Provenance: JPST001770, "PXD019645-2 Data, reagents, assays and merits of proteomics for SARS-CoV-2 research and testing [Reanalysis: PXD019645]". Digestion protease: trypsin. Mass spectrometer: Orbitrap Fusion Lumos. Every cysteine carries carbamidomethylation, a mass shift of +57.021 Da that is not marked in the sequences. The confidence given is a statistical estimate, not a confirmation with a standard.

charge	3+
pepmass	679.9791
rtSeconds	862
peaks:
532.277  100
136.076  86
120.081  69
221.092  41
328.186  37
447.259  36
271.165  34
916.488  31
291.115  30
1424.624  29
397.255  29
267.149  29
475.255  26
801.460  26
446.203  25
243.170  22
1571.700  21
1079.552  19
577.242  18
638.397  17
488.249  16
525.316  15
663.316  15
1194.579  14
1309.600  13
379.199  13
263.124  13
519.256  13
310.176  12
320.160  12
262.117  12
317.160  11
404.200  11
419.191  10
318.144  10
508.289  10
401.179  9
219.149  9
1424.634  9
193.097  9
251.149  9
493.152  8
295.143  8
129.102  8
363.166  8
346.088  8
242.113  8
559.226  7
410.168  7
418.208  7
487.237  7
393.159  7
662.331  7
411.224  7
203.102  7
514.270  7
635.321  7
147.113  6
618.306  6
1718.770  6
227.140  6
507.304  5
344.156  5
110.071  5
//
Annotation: y1 +K at 147.113, y3 +HL at 397.255, y4 +Q at 525.316, y5 +L at 638.397, y6 +Y at 801.460, y7 +D at 916.488, y8 +Y at 1079.552, y9 +D at 1194.579, y10 +D at 1309.600, y11 +D at 1424.634, y12 +F at 1571.700, y13 +F at 1718.770, b2 +YG at 221.092, b3 +V at 320.160, y1-H2O at 129.102, y2-NH3 at 243.170, y4-H2O at 507.304, y4-NH3 at 508.289, a2 at 193.097, HL internal at 251.149, FF-CO internal at 267.149, FF internal at 295.143, DDD internal at 346.088, FFD internal at 410.168, immonium H at 110.071, immonium F at 120.081, immonium Y at 136.076
Suggested sequence: YGVFFDDDYDYLQHLK
ID confidence: high
PTMs: none | Matched intensity: 47% | Observed mass: 2036.915 Da